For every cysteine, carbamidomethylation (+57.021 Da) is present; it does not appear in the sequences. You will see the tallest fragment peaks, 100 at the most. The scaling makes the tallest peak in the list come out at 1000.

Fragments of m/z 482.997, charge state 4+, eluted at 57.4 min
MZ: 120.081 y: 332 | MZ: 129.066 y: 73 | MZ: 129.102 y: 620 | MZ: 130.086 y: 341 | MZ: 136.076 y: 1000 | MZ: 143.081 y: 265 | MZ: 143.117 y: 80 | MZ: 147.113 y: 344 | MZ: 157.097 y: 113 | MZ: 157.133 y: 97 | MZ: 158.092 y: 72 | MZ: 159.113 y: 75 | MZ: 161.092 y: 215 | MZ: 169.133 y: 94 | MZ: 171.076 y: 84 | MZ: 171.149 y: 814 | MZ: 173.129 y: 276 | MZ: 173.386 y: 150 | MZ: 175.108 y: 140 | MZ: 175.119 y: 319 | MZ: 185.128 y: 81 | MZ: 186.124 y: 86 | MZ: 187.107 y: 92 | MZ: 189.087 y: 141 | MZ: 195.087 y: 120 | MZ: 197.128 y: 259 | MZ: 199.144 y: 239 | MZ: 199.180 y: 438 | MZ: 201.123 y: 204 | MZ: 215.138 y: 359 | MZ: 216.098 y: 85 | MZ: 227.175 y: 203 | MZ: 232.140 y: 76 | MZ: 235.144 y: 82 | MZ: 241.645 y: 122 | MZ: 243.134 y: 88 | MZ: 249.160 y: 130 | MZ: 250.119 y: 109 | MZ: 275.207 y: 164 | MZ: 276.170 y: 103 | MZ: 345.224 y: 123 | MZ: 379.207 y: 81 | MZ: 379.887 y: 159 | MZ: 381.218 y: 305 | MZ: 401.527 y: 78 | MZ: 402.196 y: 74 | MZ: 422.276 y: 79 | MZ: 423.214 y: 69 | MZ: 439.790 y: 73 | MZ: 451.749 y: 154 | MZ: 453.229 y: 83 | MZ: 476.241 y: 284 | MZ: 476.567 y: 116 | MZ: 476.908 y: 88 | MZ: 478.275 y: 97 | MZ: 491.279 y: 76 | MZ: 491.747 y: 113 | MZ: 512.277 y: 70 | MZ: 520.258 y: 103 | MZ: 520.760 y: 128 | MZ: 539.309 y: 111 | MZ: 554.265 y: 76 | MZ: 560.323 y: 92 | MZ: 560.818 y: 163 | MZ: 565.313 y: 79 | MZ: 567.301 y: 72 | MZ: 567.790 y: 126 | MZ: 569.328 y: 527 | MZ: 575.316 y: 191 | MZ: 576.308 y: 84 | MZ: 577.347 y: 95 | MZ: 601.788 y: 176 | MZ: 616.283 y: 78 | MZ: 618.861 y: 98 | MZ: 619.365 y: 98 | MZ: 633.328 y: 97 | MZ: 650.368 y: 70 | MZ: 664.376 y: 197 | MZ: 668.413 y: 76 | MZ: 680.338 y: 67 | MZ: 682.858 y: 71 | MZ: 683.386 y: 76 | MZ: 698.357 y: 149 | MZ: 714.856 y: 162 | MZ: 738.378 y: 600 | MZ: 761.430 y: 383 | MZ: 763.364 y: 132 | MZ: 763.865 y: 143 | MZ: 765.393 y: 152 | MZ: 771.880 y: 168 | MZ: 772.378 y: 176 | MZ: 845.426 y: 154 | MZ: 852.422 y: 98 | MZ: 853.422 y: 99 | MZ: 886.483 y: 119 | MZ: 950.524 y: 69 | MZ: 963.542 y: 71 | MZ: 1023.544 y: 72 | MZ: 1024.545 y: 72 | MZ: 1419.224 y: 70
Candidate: VVSTNYNQHAM[+15.9949]VFFKK (prob. 99%)
Share of listed intensity explained: 34%
Fragment assignments: 120.081 imm(F); 129.102 y1-H2O; 130.086 y1-NH3; 136.076 imm(Y); 147.113 y1; 171.149 a2; 199.144 b2; 275.207 y2; 402.196 int VSTN; 422.276 y3; 476.908 y11 3+; 512.277 y8 2+; 567.790 y9-NH3 2+; 576.308 y9 2+; 633.328 y10 2+; 668.413 y5; 682.858 y11-CH4SO 2+; 714.856 y11 2+; 763.364 y12-NH3 2+; 763.865 y12-NH3 2+ isotope; 771.880 y12 2+; 772.378 y12 2+ isotope; 886.483 y7; 1023.544 y8; 1024.545 y8 isotope

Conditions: Label-free metaproteomics of stool microbes from healthy volunteers and ulcerative colitis patients, run in parallel with 16S rRNA sequencing, to find proteins differing between the groups. A subset of samples was also enriched with a biotinylated fluorophosphonate probe to profile active serine hydrolases. Sample conditions: organism: human gut microbiota; material: fecal microbes (stool). Cleaved with trypsin. MS/MS on Orbitrap Fusion, fragmentation by HCD.